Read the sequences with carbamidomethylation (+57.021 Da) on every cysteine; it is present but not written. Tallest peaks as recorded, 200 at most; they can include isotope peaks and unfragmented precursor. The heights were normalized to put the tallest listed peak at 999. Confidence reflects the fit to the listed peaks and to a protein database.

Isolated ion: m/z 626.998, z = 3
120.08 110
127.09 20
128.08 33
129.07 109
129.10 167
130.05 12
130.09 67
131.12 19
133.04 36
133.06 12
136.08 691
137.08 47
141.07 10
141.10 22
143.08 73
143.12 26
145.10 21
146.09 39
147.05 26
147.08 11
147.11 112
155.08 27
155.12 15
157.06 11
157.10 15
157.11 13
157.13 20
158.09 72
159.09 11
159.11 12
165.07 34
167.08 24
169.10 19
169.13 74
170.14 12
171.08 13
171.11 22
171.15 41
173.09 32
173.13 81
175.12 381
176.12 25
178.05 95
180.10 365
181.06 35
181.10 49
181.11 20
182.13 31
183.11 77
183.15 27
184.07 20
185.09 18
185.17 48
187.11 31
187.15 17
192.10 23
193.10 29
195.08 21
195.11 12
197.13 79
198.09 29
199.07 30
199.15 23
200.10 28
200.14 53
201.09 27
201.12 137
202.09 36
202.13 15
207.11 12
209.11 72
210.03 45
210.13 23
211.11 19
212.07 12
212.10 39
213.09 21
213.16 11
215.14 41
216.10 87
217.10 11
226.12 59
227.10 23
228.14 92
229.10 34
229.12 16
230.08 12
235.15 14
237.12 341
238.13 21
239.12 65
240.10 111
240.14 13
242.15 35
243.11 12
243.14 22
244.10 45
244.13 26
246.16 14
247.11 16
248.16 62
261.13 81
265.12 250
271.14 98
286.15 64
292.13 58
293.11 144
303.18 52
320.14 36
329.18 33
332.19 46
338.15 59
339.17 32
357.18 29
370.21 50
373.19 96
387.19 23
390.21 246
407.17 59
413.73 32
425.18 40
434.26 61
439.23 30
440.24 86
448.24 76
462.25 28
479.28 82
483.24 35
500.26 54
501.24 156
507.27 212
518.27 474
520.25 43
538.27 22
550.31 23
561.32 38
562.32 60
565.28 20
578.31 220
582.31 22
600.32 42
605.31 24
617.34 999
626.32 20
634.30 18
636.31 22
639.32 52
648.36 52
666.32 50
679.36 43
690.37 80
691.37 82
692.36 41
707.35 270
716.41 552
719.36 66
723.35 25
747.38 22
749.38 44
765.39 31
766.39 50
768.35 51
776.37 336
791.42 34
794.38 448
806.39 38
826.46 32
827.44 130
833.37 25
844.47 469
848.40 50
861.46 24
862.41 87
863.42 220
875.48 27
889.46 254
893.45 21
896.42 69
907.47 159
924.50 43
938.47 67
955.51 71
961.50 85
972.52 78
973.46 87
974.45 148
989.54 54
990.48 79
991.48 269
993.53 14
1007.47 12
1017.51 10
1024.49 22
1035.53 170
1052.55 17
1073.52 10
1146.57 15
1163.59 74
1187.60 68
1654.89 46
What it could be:
1) AAQVHAESLQQVVQSQR (99%)
Mods: none
Theoretical neutral mass: 1877.9708 Da
Bond coverage: 15 of 16
Taxon: Homo sapiens
Residues whose order the peaks leave open: none
Annotation: y1 175.12; y2 303.18; y3 390.21; y4 518.27; y5 617.34; y6 716.41; y7 844.47; y8 972.52; b2 143.08; b3 271.14; b4 370.21; b5 507.27; b6 578.31; b7 707.35; b8 794.38; b9 907.47; b10 1035.53; b11 1163.59; y1-H2O 157.11; y1-NH3 158.09; y2-NH3 286.15; y3-NH3 373.19; y4-H2O 500.26; y4-NH3 501.24; y5-NH3 600.32; y7-H2O 826.46; y7-NH3 827.44; y7-H2O^2 413.73; y8-NH3 955.51; b8-H2O 776.37; b9-H2O 889.46; b10-H2O 1017.51; b11-NH3 1146.57; a5 479.28; a6 550.31; a7 679.36; a8 766.39; internal VV-CO 171.15; internal AE-CO 173.09; internal SL-CO 173.13; internal HA-CO 181.11; internal SL-H2O 183.11; internal QS-H2O 198.09; internal VV 199.15; internal AQ 200.10; internal QV-CO 200.14; internal AE 201.09; internal SL 201.12; internal HA 209.11; internal QS 216.10; internal QV 228.14; internal LQ 242.15; internal HAE-H2O 320.14; internal SLQ 329.18; internal HAE 338.15; internal HAES 425.18; y1 isotope 176.12; internal SL isotope 202.13; internal QS isotope 217.10

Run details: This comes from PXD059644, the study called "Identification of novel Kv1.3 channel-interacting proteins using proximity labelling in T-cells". The sample derives from Homo sapiens. Experimental condition: strain: Jurkat clone E6-1; material: cells; medium: RPMI-1640 with 10% FBS. Protein cleavage by trypsin. For these measurements the instrument was Q Exactive. Fragments with a clear isotope pattern were recalculated as singly charged ions.